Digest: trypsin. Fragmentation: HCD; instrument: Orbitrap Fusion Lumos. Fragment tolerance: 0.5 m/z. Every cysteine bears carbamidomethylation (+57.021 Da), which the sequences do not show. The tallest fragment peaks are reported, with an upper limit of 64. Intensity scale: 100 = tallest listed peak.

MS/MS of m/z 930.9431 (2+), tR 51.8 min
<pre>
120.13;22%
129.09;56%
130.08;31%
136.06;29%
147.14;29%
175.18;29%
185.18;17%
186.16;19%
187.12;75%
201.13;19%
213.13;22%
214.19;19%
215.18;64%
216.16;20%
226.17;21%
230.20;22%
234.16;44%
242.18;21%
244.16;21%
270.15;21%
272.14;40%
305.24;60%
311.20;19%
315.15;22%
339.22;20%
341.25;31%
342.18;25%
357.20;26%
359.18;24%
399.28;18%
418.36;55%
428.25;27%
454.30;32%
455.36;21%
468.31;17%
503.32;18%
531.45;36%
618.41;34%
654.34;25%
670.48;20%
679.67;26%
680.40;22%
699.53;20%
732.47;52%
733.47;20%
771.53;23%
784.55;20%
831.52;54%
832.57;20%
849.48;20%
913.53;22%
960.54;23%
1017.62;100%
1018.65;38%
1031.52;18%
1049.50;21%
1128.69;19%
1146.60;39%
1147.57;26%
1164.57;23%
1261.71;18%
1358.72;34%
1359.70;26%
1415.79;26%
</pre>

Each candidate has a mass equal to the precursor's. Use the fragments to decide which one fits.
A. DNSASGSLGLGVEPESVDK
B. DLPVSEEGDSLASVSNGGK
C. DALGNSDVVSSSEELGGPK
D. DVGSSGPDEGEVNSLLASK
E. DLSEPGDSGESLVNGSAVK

Answer: D
Matched b and y fragment ions: 3 for A, 2 for B, 5 for C, 19 for D and 2 for E.

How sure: 99%
Explained peaks: y1 at 147.14, y2 at 234.16, y3 at 305.24, y4 at 418.36, y5 at 531.45, y6 at 618.41, y7 at 732.47, y8 at 831.52, y9 at 960.54, y10 at 1017.62, y11 at 1146.60, y12 at 1261.71, y13 at 1358.72, y14 at 1415.79, b2 at 215.18, b3 at 272.14, b4 at 359.18, b6 at 503.32, y1-H2O at 129.09, y14-H2O²⁺ at 699.53, b4-H2O at 341.25, b5-H2O at 428.25, a2 at 187.12, a3 at 244.16, y7 iso1 at 733.47, y8 iso1 at 832.57, y10 iso1 at 1018.65, y11 iso1 at 1147.57, y13 iso1 at 1359.70